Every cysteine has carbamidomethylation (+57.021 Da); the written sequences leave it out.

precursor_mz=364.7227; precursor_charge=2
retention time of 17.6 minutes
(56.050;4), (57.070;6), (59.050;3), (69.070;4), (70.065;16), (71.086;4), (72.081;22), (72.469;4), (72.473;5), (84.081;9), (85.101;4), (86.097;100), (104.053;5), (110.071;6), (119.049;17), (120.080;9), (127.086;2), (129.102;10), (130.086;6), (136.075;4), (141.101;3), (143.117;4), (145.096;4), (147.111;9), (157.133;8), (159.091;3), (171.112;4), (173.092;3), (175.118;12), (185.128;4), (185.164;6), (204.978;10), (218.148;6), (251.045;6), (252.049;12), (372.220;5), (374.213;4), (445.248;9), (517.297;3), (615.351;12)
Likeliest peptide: LGLAQAR
Confidence: 98%
Other possibilities: none in contention
Mods: none | Monoisotopic mass: 727.4341 Da | Error: -4.4 ppm | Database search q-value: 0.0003 | Protein match: Haem-binding uptake Tiki superfamily ChaN domain-containing protein (NITMOv2_0262, A0A0K2G6V1) | Protein positions: 174-180 | Taxon: Nitrospira moscoviensis | Neutral mass: 727.431 Da
Annotated peaks: y1 = 175.118; y3 = 374.213; y4 = 445.248; y6 = 615.351; b2 = 171.112; a2 = 143.117; immonium L/I = 86.097

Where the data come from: This sample is of Nitrospira moscoviensis origin. Conditions of this sample: run type: fraction series; strain: M-1; genome: NZ_CP011801.1; material: cells; medium: NOB mineral salts medium with nitrite; setting: membrane bioreactor, steady state; extract: soluble protein fraction, high pH reversed-phase fractionated; fraction: high pH fraction 4. Protease for the digest: trypsin. The spectra were recorded on Q Exactive.